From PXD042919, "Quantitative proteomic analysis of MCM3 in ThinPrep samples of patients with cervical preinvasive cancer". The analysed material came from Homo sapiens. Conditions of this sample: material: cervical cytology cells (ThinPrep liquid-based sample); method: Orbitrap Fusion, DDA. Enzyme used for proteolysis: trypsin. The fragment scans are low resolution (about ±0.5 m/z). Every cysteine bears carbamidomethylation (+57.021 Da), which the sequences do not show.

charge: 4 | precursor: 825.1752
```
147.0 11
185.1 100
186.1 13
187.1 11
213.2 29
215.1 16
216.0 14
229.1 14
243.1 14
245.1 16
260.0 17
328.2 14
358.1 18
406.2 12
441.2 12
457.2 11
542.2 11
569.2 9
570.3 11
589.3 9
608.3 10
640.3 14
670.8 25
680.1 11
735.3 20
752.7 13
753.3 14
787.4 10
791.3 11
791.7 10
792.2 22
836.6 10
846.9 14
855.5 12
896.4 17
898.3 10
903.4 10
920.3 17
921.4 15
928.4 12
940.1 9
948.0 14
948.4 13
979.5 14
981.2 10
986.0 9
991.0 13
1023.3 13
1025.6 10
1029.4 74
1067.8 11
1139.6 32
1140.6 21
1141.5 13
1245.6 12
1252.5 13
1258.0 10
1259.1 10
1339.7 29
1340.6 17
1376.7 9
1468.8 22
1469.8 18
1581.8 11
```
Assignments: 147.0 is y1 +K; 406.2 is y3 +MK; 569.2 is y4 +Y; 640.3 is y5 +A; 753.3 is y6 +L; 896.4 is y7 +E(+14.02); 1025.6 is y8 +E; 1139.6 is y9 +N; 1252.5 is y10 +L; 1339.7 is y11 +S; 1468.8 is y12 +E; 1581.8 is y13 +I; 855.5 is y14++ +Q; 986.0 is y16++ +EM; 1258.0 is y21++; 948.0 is y24+++ +LTL; 991.0 is y25+++ +E; 1029.4 is y26+++ +D; 213.2 is b2 +VL; 328.2 is b3 +D; 457.2 is b4 +E; 570.3 is b5 +L; 608.3 is b11++; 185.1 is a2; 735.3 is y6-H2O or y12++; 1140.6 is y9 13C; 1340.6 is y11 13C; 1469.8 is y12 13C
Putative IDs:
#1 VLDELTLSKTDLEMQIESLNEE(+14.02)LAYMKK | 0.80
#2 VLDELTLSKTDLEMQIESLNE(+14.02)ELAYMKK | 0.10
Positional isomers that this scan does not fully resolve.
Measured neutral mass: 3296.672 Da